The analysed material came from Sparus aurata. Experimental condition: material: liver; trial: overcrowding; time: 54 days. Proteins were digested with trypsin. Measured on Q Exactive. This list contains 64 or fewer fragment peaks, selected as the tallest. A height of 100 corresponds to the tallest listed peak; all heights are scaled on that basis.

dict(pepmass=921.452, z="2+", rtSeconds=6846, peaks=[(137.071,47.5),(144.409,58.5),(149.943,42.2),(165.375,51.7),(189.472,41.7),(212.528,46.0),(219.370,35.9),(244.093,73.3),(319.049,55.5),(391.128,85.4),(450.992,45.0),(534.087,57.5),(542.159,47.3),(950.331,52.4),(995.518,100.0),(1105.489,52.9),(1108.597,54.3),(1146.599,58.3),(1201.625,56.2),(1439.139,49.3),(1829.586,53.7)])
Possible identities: {"GGEM[Oxidation]IETLTM[Oxidation]GSTTLIR": "90%"}
PTMs: oxidation on M4 and oxidation on M10
Chemical formula: C75H132N20O29S2
Cleavages seen: 4 of 16
Organism: Sparus aurata
Precursor neutral mass: 1840.889 Da
Order not fixed by the main ion series: G1-E3, I5-T7, T9-R17
Peak identities: 995.52 (y_9), 1108.60 (y_10), 244.09 (b_3), 391.13 (b_4)